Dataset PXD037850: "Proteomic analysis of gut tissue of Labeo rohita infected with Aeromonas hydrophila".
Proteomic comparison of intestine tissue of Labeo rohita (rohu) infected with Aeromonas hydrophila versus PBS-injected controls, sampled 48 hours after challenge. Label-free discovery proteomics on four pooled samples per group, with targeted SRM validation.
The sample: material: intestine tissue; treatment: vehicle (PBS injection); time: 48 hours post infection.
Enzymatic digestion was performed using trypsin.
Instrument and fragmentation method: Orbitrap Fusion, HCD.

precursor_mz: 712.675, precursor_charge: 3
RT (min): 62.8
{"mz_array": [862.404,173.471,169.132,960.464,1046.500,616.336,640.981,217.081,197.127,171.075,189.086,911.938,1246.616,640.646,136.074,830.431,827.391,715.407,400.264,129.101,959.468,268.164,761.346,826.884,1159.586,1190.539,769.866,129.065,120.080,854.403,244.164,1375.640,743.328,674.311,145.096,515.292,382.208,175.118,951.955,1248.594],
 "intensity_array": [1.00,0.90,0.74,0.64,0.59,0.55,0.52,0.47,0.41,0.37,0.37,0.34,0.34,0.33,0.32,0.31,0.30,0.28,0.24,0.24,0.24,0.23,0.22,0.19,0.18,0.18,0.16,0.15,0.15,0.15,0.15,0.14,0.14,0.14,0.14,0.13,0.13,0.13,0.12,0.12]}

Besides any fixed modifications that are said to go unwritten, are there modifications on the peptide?
No modifications to list.

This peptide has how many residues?
A total of 19 residues.

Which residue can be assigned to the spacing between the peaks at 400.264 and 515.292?
Subtraction gives 115.028, which matches the residue mass of aspartate (D) (115.027).

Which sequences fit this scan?
* TDPVANYESLSEDVTDRPK - 0.99

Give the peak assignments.
244.16 (y2) | 400.26 (y3) | 515.29 (y4) | 616.34 (y5) | 715.41 (y6) | 830.43 (y7) | 959.47 (y8) | 1046.50 (y9) | 1159.59 (y10) | 1246.62 (y11) | 769.87 (y13++) | 826.88 (y14++) | 862.40 (y15++) | 911.94 (y16++) | 960.46 (y17++) | 640.65 (y17+++) | 217.08 (b2) | 761.35 (b7) | 129.10 (y1-H2O) | 951.96 (y17-NH3++) | 743.33 (b7-H2O) | 189.09 (a2) | 169.13 (int. PV-CO) | 197.13 (int. PV) | 268.16 (int. PVA) | 382.21 (int. PVAN) | 674.31 (int. PVANYE) | 136.07 (Y immonium) | 640.98 (y17+++ M+1) | 827.39 (y14++ M+1)